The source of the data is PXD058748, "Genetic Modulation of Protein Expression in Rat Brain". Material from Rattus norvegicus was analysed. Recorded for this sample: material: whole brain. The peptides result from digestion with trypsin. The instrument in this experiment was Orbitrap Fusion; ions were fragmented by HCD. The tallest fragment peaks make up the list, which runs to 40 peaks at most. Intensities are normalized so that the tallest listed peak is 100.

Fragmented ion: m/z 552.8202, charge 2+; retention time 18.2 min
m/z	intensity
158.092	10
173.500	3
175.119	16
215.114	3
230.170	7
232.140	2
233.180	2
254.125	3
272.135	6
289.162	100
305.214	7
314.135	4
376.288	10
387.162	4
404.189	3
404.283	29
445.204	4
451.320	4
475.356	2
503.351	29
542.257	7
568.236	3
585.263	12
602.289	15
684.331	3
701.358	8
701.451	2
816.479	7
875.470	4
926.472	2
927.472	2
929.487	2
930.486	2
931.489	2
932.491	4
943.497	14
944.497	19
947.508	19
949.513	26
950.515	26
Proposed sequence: (tmtpro)-VVPTDGGR (prob. 99%)
Molecular formula: C41[13C]7H82N12[15N]2O15 | Mass error: -0.1 ppm | Explained intensity: 63% | Cleavages seen: 6 of 7 | Neutral mass: 1103.626 Da | Residues whose order the peaks leave open: P3-T4
Explained peaks: [(158.092, "y1-NH3"), (175.119, "y1"), (215.114, "y2-NH3"), (232.140, "y2"), (272.135, "y3-NH3"), (289.162, "y3"), (305.214, "tag ion"), (314.135, "internal-PTD"), (376.288, "a1"), (387.162, "y4-NH3"), (404.189, "y4"), (404.283, "b1"), (475.356, "a2"), (503.351, "b2"), (585.263, "y6-NH3"), (602.289, "y6"), (684.331, "y7-NH3"), (701.358, "y7"), (701.451, "b4"), (816.479, "b5")]